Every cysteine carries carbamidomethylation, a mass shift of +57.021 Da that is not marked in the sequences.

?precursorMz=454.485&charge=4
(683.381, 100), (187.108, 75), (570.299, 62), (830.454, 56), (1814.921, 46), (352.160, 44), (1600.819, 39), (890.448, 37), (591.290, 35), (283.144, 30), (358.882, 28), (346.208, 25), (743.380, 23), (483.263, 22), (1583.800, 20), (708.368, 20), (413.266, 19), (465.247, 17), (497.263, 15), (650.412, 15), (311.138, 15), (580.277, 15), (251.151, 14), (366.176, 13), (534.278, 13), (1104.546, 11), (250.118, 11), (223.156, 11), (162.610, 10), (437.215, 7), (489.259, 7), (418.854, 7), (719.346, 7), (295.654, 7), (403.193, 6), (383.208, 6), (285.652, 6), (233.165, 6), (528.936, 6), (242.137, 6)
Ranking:
#1 DVHLDKNYFLSHAQK | very high, 99%
Mods: none | Molecular formula: C82H123N23O24 | Theoretical neutral mass: 1813.9111 Da
Ions assigned:
| m/z | ion |
|---|---|
| 683.381 | y6 |
| 187.108 | a2 |
| 570.299 | y5 |
| 830.454 | y7 |
| 1814.921 | precursor |
| 352.160 | b3 |
| 1600.819 | y13 |
| 283.144 | int YF-CO |
| 346.208 | y3 |
| 483.263 | y4 |
| 1583.800 | y13-NH3 |
| 708.368 | b6 |
| 465.247 | b4 |
| 497.263 | y8++ |
| 311.138 | int YF |
| 580.277 | b5 |
| 251.151 | int HL |
| 366.176 | int HLD |
| 534.278 | y13+++ |
| 223.156 | int HL-CO |
| 403.193 | b7-NH3++ |
| 285.652 | y5++ |
| 242.137 | y4++ |

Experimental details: Organism: Carassius carassius. Sample details: material: brain; extract: phosphopeptides (TiO2 enrichment). The proteins had been digested by trypsin. Tandem mass spectra were obtained on Q Exactive.